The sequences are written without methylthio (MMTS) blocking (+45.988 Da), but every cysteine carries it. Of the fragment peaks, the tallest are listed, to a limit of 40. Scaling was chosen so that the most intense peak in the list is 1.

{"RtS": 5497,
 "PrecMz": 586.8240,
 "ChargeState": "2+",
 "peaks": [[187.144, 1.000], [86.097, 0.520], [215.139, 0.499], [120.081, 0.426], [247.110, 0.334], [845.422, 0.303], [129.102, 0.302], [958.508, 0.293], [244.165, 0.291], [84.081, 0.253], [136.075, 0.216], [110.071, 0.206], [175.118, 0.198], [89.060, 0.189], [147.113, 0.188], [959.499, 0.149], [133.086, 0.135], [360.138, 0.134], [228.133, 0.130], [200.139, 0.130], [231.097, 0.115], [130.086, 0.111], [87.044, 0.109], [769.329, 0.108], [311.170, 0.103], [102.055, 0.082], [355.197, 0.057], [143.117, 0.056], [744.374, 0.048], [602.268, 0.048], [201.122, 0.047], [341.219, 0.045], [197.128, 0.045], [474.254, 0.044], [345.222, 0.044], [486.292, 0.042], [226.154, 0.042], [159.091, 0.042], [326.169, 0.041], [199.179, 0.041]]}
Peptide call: TLLTEEIEPK (prob. 0.99)
Formula: C52H89N11O19
Theoretical neutral mass: 1171.6336 Da
Matched intensity: 60%
Source protein: Structural maintenance of chromosomes protein 2 (SMC2, P38989)
Location: 197-206
Neutral mass: 1171.633 Da
Stretches of unproven order: T1-L2, I7-E8
Marked peaks:
  84.081 imm. K-NH3
  86.097 imm. L/I
  102.055 imm. E
  129.102 y1-H2O+
  130.086 y1-NH3+
  147.113 y1+
  187.144 a2+
  197.128 b2-H2O+
  215.139 b2+
  226.154 y2-H2O+
  231.097 int(TE)
  244.165 y2+
  355.197 y3-H2O+
  360.138 int(TEE)
  486.292 y4+
  744.374 y6+
  845.422 y7+
  958.508 y8+

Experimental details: Source organism: Saccharomyces cerevisiae. Recorded for this sample: material: whole cell lysate, affinity pulldown eluate; medium: YPD; time: mid-exponential phase. Peptides were generated by digestion with trypsin. Instrument: Q Exactive.